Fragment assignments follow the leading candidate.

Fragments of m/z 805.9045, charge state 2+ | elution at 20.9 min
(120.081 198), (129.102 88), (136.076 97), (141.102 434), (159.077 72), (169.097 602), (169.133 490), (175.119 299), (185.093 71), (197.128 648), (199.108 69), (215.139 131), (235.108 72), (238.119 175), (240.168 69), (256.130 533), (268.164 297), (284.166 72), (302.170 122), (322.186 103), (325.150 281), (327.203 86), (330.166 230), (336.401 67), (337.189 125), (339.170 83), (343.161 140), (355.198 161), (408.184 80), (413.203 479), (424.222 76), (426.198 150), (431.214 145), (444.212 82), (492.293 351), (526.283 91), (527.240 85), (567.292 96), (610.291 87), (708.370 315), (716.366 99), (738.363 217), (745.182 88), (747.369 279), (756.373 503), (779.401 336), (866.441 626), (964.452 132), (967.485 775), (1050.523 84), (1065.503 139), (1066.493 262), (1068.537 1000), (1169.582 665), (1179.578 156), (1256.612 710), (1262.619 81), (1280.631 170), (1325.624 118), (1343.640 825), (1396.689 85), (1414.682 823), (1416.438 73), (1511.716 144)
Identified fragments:
y1+ +R	175.119
y2+ +F	322.186
y4+ +GI	492.293
y6+ +SE	708.370
y7+ +A	779.401
y8+ +S	866.441
y9+ +T	967.485
y10+ +T	1068.537
y11+ +T	1169.582
y12+ +S	1256.612
y13+ +S	1343.640
y14+ +A	1414.682
y15+ +P	1511.716
y15++	756.373
b2+ +VP	197.128
b3+ +A	268.164
b4+ +S	355.198
y10-H2O+	1050.523
y13-H2O+	1325.624
y14-H2O+	1396.689
y15-H2O++	747.369
b4-H2O+	337.189
b5-H2O+	424.222
a2+	169.133
a3+	240.168
a4+	327.203
int. PA-CO	141.102
int. AS	159.077
int. PA	169.097
int. PAS-H2O	238.119
int. PAS	256.130
int. PASS	343.161
int. PASST	444.212
imm F	120.081
Assignment: VPASSTTTSASEGIFR - almost certain
Modified residues: none | Chemical formula: C68H111N19O26 | Share of listed intensity explained: 75% | Bonds covered: 13 of 15 | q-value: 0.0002 | Precursor neutral mass: 1609.794 Da

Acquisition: This sample is of Toxoplasma gondii RH origin. Sample conditions: strain: RH TIR1; material: tachyzoites grown in human foreskin fibroblasts; genotype: VMP1 auxin-inducible degron, HA-tagged; treatment: no auxin (IAA); time: 48 h post-infection; extract: anti-HA immunoprecipitate. Digestion enzyme: trypsin. Setup: Q Exactive HF, HCD.